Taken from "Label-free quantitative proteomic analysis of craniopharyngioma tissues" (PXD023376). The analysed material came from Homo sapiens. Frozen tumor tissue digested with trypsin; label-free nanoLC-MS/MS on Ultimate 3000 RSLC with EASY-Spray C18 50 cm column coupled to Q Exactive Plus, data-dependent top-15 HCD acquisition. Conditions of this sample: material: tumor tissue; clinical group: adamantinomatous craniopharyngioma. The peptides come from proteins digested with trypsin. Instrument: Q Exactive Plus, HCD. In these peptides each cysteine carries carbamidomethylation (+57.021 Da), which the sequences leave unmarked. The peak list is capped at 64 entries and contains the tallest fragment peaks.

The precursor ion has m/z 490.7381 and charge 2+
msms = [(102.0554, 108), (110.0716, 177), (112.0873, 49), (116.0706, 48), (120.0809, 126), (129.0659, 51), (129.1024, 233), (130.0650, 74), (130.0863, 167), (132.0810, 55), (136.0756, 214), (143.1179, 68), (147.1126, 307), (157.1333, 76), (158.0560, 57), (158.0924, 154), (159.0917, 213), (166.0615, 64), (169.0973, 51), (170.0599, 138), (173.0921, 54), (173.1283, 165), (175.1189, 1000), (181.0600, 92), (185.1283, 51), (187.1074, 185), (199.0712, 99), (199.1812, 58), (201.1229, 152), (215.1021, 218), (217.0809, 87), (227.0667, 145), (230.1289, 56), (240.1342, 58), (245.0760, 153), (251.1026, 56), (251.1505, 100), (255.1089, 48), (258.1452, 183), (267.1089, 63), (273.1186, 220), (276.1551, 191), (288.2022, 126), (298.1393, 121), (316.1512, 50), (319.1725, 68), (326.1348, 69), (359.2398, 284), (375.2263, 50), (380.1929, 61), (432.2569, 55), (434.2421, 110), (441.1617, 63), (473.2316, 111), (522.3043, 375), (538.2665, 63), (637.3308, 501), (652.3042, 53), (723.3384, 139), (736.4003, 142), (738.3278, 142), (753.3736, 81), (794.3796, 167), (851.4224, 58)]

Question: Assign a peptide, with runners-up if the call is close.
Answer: EDVDYAIR 99%

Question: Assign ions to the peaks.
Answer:
- y1, 175.12
- y2, 288.20
- y3, 359.24
- y4, 522.30
- y5, 637.33
- y5²⁺, 319.17
- y6, 736.40
- y7, 851.42
- b2, 245.08
- y1-NH3, 158.09
- b2-H2O, 227.07
- b3-H2O, 326.13
- b4-H2O, 441.16
- a1, 102.06
- a2, 217.08
- a3, 316.15
- internal AI-CO, 157.13
- internal AI, 185.13
- internal DV-CO, 187.11
- internal DV, 215.10
- immonium R-NH3, 112.09
- immonium Y, 136.08

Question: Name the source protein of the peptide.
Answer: Macrophage metalloelastase (MMP12, P39900), residues 128 to 135.

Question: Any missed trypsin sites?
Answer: None present.

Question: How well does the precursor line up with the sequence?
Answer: The m/z calculates to 490.7378, so the error is +0.6 ppm.